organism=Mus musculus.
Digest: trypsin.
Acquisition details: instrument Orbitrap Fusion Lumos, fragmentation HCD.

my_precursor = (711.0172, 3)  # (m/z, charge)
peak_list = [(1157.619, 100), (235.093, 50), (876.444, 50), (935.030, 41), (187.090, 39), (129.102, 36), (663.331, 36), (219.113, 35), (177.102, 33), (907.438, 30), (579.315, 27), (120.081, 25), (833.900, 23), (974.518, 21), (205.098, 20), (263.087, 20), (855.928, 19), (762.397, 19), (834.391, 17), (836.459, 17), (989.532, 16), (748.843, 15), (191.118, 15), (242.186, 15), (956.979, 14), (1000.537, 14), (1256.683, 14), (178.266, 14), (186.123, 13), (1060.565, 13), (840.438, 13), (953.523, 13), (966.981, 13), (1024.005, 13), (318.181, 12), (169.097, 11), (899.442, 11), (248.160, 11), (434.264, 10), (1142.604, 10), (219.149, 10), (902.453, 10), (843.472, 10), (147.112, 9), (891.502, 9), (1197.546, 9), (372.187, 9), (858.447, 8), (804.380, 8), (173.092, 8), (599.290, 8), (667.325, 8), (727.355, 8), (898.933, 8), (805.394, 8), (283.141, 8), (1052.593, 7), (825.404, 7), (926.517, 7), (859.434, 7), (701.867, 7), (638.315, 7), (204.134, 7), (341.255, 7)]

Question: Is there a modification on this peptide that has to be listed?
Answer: No modifications to list.

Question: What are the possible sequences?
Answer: FAVFGLGNKTYEHFNAMGK 0.99

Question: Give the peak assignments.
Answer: 147.112 is y1, 204.134 is y2, 667.325 is y6, 804.380 is y7, 1197.546 is y10, 663.331 is y11++, 748.843 is y13++, 805.394 is y14++, 833.900 is y15++, 907.438 is y16++, 956.979 is y17++, 638.315 is y17+++, 219.113 is b2, 318.181 is b3, 898.933 is b16++, 129.102 is y1-H2O, 186.123 is y2-H2O, 825.404 is y15-NH3++, 191.118 is a2, 120.081 is imm F, 899.442 is b16++ M+1
Apparently also in the isolation window: MMSNGILKVPAINVNDSVTK, 3+, precursor 711.04. Ions: 248.160 is y2, 263.087 is b2, 434.264 is y4, 762.397 is y7, 876.444 is y8, 974.518 is b9, 989.532 is y9, 1060.565 is y10, 1142.604 is b11, 1157.619 is y11, 1256.683 is y12